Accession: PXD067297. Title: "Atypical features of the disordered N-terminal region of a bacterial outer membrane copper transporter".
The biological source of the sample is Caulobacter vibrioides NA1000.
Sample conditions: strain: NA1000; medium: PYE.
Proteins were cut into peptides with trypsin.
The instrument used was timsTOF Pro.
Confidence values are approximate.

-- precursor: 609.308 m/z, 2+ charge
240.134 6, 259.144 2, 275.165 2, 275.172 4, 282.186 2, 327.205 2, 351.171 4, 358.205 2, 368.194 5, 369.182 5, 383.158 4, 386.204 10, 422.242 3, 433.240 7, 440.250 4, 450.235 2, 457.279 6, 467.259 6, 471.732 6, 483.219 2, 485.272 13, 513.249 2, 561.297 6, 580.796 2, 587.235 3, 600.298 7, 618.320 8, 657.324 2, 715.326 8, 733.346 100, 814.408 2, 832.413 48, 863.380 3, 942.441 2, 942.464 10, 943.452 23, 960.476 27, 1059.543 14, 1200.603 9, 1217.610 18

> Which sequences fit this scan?
GTVQVN(+0.98)GGATGQK
Estimated probability: 99%

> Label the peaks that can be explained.
y8 at 733.346 | y9 at 832.413 | y10 at 960.476 | b11 at 943.452 | p at 1217.610 | y11 at 1059.543 | b5 at 485.272 | y10-H2O at 942.464 | b4 at 386.204 | y7 at 618.320 | y8-H2O at 715.326 | b6 at 600.298 | y4 at 433.240 | y6 at 561.297 | b3-H2O at 240.134 | b5-H2O at 467.259 | a5 at 457.279 | y10-H2O^2+ at 471.732 | b4-NH3 at 369.182 | b4-H2O at 368.194 | y2 at 275.172 | b7 at 657.324 | y9-H2O at 814.408 | int(VQV) at 327.205 | y12^2+ at 580.796

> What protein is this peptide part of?
Alpha2 macroglobulin domain-containing extracellular protein (CCNA_03686, A0A0H3CDR9), residues 276 to 288.

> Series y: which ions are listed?
y2, y4, y6, y7, y8, y9, y10, y11 and y12.